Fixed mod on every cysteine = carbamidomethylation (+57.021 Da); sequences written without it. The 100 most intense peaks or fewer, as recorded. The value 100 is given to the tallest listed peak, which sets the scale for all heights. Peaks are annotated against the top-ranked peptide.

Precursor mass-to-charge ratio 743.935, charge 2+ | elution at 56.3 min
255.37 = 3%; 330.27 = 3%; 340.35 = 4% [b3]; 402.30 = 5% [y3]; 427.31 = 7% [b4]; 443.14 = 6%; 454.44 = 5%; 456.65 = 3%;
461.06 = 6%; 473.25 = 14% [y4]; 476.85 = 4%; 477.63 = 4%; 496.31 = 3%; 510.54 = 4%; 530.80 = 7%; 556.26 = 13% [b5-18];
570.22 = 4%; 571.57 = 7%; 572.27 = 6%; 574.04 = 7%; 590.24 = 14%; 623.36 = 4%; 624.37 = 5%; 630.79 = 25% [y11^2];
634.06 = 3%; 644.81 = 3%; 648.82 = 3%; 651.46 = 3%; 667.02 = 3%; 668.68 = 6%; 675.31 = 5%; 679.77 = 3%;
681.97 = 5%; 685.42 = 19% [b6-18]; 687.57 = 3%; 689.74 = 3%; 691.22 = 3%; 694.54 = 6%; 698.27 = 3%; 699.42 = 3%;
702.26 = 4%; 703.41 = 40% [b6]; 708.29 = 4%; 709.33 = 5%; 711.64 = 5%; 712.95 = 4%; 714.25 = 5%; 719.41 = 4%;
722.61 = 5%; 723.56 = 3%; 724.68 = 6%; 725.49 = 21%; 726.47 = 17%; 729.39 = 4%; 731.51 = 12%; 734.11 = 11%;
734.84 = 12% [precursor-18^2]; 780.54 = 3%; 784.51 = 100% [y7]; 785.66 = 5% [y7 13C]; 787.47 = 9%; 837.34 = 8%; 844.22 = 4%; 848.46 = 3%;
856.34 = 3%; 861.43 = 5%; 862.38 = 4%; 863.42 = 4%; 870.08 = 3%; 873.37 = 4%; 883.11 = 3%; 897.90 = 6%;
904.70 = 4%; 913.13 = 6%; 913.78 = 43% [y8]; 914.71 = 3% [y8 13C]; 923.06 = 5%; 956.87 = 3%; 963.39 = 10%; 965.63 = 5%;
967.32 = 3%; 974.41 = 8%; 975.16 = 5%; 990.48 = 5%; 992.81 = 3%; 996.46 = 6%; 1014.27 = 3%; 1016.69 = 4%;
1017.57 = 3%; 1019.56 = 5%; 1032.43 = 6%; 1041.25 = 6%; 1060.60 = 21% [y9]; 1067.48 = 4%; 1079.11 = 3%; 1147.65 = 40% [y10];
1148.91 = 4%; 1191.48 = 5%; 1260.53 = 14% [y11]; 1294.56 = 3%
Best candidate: LLISFEPTIANLR [near certain]
Modified residues: none | Formula: C69H115N17O19 | Calculated monoisotopic mass: 1485.8555 Da | Bonds covered: 7 of 12 | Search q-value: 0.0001 | Precursor neutral mass: 1485.855 Da | Residues the ladder does not order: P7-I9, N11-R13

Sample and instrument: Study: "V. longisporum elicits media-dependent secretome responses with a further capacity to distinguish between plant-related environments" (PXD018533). Species of origin: Verticillium longisporum. Conditions of this sample: strain: Vl43; material: culture supernatant (exoproteome); medium: simulated xylem medium; time: 4 days in test medium after 4 days pre-culture. Peptides were produced with trypsin as the protease. Data were collected with CID fragmentation on LTQ Orbitrap Velos. Fragment m/z values are accurate only to about 0.5.